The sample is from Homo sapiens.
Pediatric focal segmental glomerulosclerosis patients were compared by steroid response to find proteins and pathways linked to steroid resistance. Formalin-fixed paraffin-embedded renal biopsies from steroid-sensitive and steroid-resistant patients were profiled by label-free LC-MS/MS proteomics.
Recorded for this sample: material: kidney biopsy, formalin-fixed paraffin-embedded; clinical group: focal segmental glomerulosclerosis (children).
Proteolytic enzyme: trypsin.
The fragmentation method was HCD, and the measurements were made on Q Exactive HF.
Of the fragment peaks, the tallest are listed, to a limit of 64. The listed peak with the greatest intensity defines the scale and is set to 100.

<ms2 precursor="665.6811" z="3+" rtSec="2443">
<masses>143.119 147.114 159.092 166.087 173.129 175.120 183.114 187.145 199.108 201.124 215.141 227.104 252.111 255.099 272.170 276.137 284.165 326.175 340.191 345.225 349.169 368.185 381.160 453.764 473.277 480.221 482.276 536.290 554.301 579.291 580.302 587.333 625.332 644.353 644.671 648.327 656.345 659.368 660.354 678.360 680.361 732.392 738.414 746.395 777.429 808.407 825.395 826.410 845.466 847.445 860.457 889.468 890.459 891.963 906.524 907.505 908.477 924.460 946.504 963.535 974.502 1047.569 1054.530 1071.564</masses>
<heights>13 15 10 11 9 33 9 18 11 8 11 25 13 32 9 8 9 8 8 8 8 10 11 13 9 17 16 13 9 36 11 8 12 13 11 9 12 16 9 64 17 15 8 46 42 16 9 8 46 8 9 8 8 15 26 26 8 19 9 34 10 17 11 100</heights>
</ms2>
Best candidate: [Carbamidomethyl]-GHEVVVVM[Oxidation]PEVSWQLGR
Match probability: 45%
Not ruled out: GH[Carbamidomethyl]EVVVVM[Oxidation]PEVSWQLGR (30%)
Positional isomers that this scan does not fully resolve.
Measured neutral mass: 1994.021 Da
Assignments (best match): 175.120 [y1], 345.225 [y3], 473.277 [y4], 659.368 [y5], 746.395 [y6], 845.466 [y7], 974.502 [y8], 1071.564 [y9], 536.290 [y9 2+], 252.111 [b2], 480.221 [b4], 579.291 [b5], 678.360 [b6], 777.429 [b7], 924.460 [b8], 1054.530 [y9-NH3], 660.354 [b6-H2O], 199.108 [internal-PE-CO], 227.104 [internal-PE], 326.175 [internal-PEV], 159.092 [W immonium]